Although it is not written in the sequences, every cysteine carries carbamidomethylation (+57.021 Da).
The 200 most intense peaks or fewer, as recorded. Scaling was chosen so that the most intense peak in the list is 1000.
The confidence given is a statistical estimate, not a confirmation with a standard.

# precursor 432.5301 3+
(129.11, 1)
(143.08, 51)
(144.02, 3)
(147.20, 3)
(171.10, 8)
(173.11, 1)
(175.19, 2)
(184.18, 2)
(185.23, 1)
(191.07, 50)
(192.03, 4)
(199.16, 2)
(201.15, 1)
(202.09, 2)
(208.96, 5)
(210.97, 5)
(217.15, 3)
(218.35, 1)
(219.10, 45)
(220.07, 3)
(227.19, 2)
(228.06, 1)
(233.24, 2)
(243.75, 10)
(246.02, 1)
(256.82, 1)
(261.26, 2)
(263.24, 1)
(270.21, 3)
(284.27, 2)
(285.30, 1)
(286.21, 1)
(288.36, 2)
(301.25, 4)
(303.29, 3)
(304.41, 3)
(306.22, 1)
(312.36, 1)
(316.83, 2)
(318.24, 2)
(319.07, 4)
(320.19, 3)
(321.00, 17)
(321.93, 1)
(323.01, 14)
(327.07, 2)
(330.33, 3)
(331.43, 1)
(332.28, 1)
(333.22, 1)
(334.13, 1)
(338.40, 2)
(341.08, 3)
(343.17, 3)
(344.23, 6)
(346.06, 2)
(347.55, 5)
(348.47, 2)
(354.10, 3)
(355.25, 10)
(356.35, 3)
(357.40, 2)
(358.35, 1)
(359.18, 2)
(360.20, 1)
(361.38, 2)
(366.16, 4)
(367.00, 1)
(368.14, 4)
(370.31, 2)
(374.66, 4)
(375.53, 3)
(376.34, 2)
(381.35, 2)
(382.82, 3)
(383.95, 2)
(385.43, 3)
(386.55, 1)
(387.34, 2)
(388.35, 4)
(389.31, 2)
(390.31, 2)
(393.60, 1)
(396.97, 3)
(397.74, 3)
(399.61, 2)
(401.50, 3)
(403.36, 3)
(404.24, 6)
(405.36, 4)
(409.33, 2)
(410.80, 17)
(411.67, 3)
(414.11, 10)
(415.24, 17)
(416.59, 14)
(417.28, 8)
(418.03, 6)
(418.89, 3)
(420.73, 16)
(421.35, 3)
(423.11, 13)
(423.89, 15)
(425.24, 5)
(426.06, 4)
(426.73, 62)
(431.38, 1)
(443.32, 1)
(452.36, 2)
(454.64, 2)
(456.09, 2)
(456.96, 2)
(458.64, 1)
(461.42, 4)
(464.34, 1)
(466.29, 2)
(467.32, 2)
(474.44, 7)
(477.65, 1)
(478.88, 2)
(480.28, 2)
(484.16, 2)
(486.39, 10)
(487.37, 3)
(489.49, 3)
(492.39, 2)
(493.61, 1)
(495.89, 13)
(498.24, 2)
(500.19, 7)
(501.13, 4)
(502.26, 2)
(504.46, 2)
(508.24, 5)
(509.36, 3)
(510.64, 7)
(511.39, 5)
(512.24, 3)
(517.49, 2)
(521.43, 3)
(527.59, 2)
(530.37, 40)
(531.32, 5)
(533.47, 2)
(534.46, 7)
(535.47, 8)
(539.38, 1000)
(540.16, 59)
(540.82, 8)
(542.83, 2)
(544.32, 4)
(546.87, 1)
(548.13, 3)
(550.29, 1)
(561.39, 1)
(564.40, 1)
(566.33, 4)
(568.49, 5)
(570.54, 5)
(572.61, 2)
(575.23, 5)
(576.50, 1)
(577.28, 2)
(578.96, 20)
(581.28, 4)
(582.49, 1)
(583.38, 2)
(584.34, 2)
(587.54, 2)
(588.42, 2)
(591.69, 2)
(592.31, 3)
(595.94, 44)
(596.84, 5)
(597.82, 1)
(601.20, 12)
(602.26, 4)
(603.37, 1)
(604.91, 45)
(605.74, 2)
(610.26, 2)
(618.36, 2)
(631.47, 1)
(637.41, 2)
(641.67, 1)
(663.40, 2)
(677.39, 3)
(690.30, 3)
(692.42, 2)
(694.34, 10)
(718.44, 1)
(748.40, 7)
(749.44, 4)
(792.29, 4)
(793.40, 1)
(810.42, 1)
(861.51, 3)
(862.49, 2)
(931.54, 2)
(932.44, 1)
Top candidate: SMSELFDMAHK, high
Modified residues: none
Chemical formula: C55H86N14O18S2
Monoisotopic mass: 1294.5686 Da
Error: -0.1 ppm
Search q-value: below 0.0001
Peak assignments:
- 143.08: y2^2
- 191.07: a2
- 219.10: b2
- 426.73: precursor-H2O^3
- 539.38: y9^2
- 595.94: y10-H2O^2
- 604.91: y10^2

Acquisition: The sample derives from Magallana gigas. Experimental condition: material: gill mitochondria; extract: phosphoprotein-enriched mitochondrial proteins. Proteolytic enzyme: trypsin. Fragmentation by CID. MS2 resolution: low (0.5 m/z tolerance).